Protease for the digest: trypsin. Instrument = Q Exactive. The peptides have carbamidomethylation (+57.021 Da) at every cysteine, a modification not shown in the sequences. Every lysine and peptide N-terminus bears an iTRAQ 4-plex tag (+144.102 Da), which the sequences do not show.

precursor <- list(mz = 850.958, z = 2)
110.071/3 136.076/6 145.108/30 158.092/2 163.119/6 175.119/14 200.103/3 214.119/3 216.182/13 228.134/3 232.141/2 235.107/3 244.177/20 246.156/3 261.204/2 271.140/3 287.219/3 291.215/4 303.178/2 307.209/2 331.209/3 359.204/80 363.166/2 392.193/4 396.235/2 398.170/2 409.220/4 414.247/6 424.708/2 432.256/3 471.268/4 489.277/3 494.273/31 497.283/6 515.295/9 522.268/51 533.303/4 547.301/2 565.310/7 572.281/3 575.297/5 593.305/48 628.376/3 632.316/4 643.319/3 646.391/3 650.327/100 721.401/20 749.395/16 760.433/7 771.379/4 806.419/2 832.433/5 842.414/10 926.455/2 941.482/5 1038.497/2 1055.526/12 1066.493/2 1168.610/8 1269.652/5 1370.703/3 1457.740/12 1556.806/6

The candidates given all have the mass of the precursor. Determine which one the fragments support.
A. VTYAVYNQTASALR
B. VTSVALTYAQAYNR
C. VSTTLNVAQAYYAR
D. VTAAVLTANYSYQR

C - VSTTLNVAQAYYAR. Matches among the b and y ions: 3 for A, 5 for B, 19 for C and 5 for D.

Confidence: 99%
Annotated peaks:
m/z 136.076: immonium Y
m/z 145.108: tag ion
m/z 158.092: y1-NH3+
m/z 175.119: y1+
m/z 216.182: a1+
m/z 244.177: b1+
m/z 246.156: y2+
m/z 271.140: internal-AQA
m/z 331.209: b2+
m/z 363.166: internal-QAY
m/z 392.193: y3-NH3+
m/z 398.170: internal-AYY
m/z 409.220: y3+
m/z 414.247: b3-H2O+
m/z 432.256: b3+
m/z 515.295: b4-H2O+
m/z 533.303: b4+
m/z 572.281: y4+
m/z 628.376: b5-H2O+
m/z 643.319: y5+
m/z 646.391: b5+
m/z 760.433: b6+
m/z 771.379: y6+
m/z 842.414: y7+
m/z 941.482: y8+
m/z 1038.497: y9-NH3+
m/z 1055.526: y9+
m/z 1168.610: y10+
m/z 1269.652: y11+
m/z 1370.703: y12+
m/z 1457.740: y13+